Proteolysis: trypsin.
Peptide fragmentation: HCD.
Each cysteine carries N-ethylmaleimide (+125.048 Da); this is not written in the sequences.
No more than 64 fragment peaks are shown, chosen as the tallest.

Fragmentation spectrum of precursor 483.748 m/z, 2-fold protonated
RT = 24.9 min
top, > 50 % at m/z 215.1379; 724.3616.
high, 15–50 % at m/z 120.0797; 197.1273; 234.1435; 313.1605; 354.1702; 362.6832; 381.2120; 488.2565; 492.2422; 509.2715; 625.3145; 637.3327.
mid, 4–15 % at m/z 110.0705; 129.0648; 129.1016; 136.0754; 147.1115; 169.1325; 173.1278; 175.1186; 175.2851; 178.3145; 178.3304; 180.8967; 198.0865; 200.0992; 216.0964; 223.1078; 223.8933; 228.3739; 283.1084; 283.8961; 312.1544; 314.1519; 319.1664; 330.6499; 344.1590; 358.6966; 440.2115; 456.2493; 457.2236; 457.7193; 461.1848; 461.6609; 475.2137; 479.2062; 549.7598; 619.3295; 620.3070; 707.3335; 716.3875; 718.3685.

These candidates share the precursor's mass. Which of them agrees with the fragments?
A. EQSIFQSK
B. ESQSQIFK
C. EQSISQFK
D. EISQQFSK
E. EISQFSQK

The answer is D. The b and y ion matches total 3 for A, 1 for B, 2 for C, 8 for D and 6 for E.

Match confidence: high, 99%
What each peak is: 147.11 y1, 234.14 y2, 381.21 y3, 509.27 y4, 637.33 y5, 319.17 y5²⁺, 724.36 y6, 362.68 y6²⁺, 129.10 y1-H2O, 492.24 y4-NH3, 619.33 y5-H2O, 620.31 y5-NH3, 707.33 y6-NH3, 354.17 y6-NH3²⁺, 312.15 b3-H2O, 440.21 b4-H2O, 215.14 a2, 198.09 SQ-H2O internal, 216.10 SQ internal, 120.08 imm F